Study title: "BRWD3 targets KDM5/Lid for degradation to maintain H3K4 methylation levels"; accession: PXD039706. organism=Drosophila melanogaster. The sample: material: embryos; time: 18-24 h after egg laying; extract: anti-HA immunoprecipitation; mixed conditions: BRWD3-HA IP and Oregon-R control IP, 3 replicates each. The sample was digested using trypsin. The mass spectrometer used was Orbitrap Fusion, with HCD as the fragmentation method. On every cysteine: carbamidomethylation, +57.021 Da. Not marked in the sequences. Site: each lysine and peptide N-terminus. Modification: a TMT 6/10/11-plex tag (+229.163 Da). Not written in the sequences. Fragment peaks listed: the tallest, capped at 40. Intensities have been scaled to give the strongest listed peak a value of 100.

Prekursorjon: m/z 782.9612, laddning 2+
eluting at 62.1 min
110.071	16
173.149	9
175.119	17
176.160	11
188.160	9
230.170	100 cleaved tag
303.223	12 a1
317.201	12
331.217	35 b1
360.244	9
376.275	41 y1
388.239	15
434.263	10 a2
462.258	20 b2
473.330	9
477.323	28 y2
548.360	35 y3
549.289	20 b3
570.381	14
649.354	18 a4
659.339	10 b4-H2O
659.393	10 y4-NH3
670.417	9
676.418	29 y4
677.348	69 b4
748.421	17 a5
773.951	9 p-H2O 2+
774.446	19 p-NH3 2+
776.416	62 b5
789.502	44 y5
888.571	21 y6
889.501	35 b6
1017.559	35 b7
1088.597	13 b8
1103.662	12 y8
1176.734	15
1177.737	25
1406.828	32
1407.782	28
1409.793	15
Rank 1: TMSQVLQATK, 99%
Modifications: only the fixed ones
Mass error: +1.2 ppm
Intensity explained: 74%
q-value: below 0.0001
Protein match: Nuclear pore complex protein Nup93-1 (Nup93-1, Q9XZ06)
Residues: 29-38
Organism: Drosophila melanogaster
Precursor neutral mass: 1563.908 Da